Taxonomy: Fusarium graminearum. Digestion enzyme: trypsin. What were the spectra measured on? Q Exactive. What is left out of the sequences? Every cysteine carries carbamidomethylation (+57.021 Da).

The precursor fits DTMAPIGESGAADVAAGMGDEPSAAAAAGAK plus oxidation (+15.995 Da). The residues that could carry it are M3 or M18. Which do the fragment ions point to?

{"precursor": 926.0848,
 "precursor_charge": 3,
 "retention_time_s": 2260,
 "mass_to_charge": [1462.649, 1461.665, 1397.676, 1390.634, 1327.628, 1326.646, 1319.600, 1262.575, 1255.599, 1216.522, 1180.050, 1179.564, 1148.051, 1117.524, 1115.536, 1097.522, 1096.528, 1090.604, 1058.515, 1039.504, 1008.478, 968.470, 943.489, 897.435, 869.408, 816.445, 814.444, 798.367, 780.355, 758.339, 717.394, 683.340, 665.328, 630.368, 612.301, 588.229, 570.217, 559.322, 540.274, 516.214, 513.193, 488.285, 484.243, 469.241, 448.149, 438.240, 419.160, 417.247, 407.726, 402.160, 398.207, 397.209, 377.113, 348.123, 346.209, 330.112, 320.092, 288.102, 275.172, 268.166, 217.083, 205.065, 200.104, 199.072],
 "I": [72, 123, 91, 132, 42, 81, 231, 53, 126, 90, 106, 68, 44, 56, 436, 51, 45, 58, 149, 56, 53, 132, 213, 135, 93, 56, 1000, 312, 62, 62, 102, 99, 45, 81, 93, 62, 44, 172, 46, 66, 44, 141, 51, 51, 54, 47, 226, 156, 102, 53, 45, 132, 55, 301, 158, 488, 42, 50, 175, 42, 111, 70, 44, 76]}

The signal assigned to b3 at 348.123, b4 at 419.160 and y15 at 1319.600 is compatible with M18 and not with M3. So it is M18: DTMAPIGESGAADVAAGM(+15.99)GDEPSAAAAAGAK.

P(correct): 99%
Marked peaks:
* 199.072 = b2-H2O
* 200.104 = int. GAA
* 205.065 = int. GM(+15.99)
* 217.083 = b2
* 268.166 = int. PIG
* 275.172 = y3
* 320.092 = int. M(+15.99)GD
* 330.112 = b3-H2O
* 346.209 = y4
* 348.123 = b3
* 377.113 = int. GM(+15.99)GD
* 397.209 = int. PIGE
* 398.207 = int. PSAAA
* 407.726 = y10++
* 417.247 = y5
* 419.160 = b4
* 469.241 = int. PSAAAA
* 484.243 = int. PIGES
* 488.285 = y6
* 516.214 = b5
* 559.322 = y7
* 717.394 = y9
* 814.444 = y10
* 943.489 = y11
* 1058.515 = y12
* 1097.522 = y13-H2O
* 1115.536 = y13
* 1216.522 = b13
* 1255.599 = y15-CH4SO
* 1262.575 = y14
* 1319.600 = y15
* 1390.634 = y16
* 1397.676 = y17-CH4SO
* 1461.665 = y17